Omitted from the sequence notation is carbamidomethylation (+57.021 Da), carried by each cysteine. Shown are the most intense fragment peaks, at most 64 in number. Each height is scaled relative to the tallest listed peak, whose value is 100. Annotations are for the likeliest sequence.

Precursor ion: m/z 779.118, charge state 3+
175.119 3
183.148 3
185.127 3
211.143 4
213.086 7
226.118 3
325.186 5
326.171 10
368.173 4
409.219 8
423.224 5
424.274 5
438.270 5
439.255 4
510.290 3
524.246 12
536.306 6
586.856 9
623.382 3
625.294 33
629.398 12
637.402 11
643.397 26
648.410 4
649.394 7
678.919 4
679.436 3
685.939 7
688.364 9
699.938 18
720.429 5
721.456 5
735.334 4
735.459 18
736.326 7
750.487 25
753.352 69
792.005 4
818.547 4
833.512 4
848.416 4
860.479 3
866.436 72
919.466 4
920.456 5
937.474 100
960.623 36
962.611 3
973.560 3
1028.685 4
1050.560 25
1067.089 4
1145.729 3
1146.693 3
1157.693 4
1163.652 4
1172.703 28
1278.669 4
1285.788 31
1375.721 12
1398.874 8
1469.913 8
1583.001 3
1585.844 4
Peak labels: {"y1 +R": 175.119, "y3 +SF": 409.219, "y4 +D": 524.246, "y5 +T": 625.294, "y6 +Q": 753.352, "y7 +I": 866.436, "y8 +A": 937.474, "y9 +I": 1050.560, "y10 +L": 1163.652, "y11 +D": 1278.669, "y12 +P": 1375.721, "y12++": 688.364, "b6": 637.402, "b7 +L": 750.487, "b8++ +P": 424.274, "b9 +L": 960.623, "b11 +PD": 1172.703, "b11++": 586.856, "b12 +L": 1285.788, "b12++": 643.397, "b13 +I": 1398.874, "b13++": 699.938, "b14 +A": 1469.913, "b14++": 735.459, "b15 +I": 1583.001, "b15++": 792.005, "y6-NH3": 736.326, "y6-H2O++": 368.173, "y8-H2O": 919.466, "internal LP-CO": 183.148, "internal IA": 185.127, "internal LP": 211.143, "internal PD": 213.086, "internal PQ": 226.118, "internal PQV": 325.186, "internal LPD": 326.171, "internal PLPD": 423.224, "internal LPQV": 438.270, "internal LPDL": 439.255, "internal PDLIA": 510.290, "internal PLPDL": 536.306, "internal PQVLPL": 648.410, "internal PLPDLI": 649.394}
Sequence: AKLPQVLPLPDLIAIQTDSFR, probability 99%
Molecular formula: C108H179N27O30 | Bond coverage: 14 of 20 | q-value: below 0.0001 | From protein: DNA-directed RNA polymerase subunit beta (rpoB, A0A0D8FWV3) | Species: Ferrimicrobium acidiphilum | Precursor neutral mass: 2334.332 Da | Termini: one end was not made by the enzyme

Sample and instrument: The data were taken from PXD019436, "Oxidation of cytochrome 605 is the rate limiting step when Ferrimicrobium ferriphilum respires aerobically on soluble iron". Taxon: Ferrimicrobium acidiphilum DSM 19497. Sample conditions: strain: DSM 19497; material: cells. Digestion was done with trypsin. Precursors were fragmented using HCD; instrument: Orbitrap Fusion.